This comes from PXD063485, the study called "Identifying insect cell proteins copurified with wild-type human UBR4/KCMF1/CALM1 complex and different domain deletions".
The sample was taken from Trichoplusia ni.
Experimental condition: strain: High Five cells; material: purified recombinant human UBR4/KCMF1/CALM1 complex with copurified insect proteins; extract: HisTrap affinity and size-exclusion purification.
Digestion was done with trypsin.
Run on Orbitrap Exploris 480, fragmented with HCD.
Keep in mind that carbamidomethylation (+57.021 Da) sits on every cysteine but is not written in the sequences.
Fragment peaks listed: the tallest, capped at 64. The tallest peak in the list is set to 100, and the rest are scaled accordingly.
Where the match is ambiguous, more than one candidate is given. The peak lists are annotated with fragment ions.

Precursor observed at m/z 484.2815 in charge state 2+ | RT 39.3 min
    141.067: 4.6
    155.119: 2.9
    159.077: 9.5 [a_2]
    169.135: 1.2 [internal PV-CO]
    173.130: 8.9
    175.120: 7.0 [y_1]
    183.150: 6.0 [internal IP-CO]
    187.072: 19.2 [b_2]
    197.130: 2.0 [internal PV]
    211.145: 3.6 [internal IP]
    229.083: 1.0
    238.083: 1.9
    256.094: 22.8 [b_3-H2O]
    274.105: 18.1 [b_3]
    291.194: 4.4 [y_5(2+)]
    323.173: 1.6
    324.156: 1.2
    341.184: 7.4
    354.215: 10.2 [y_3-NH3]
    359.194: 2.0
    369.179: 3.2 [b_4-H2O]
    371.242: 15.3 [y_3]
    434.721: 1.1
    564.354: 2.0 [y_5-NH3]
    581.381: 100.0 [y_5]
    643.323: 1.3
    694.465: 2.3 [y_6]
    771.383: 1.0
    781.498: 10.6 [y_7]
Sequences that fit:
  GESIPIPVR (confidence 99%)
Formula: C43H74N12O13
Source protein: Digestive cysteine proteinase 2 (LOC113494464, A0A7E5VJZ2)
Order taken from the database: G1-E2, P5-I6, P7-V8